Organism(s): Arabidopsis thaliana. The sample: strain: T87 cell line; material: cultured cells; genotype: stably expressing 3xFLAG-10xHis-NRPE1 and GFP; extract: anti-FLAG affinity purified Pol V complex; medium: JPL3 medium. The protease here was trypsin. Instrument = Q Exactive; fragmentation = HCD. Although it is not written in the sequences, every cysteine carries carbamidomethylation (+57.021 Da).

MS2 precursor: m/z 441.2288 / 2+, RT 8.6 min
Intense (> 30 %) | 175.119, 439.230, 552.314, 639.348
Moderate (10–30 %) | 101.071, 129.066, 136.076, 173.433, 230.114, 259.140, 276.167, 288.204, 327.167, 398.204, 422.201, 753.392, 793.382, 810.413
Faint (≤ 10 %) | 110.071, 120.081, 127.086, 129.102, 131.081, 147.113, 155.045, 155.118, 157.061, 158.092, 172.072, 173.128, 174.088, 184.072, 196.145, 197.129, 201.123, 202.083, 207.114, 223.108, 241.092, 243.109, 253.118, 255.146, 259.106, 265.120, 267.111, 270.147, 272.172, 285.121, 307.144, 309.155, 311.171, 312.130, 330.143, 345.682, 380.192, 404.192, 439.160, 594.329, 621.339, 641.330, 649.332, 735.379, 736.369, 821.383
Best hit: AGNSIYTR (confident)
Modified residues: none | Formula: C37H60N12O13 | Theoretical neutral mass: 880.4403 Da | Cleavages seen: 7 of 7 | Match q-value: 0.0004 | Measured neutral mass: 880.443 Da | Order not fixed by the main ion series: none
Labelled peaks:
  439.230 y3
  639.348 y5
  552.314 y4
  175.119 y1
  129.066 b2
  793.382 y7-NH3
  276.167 y2
  810.413 y7
  753.392 y6
  259.140 y2-NH3
  136.076 Imm-Y
  422.201 y3-NH3
  101.071 a2
  736.369 y6-NH3
  173.128 internal SI-CO
  202.083 internal NS
  158.092 y1-NH3
  312.130 b4-H2O
  172.072 internal GN
  243.109 b3
  174.088 internal NS-CO
  265.120 internal YT
  241.092 internal GNS-H2O
  621.339 y5-H2O
  259.106 internal GNS
  201.123 internal SI
  184.072 internal NS-H2O
  330.143 b4
  311.171 y5-H2O(2+)
  735.379 y6-H2O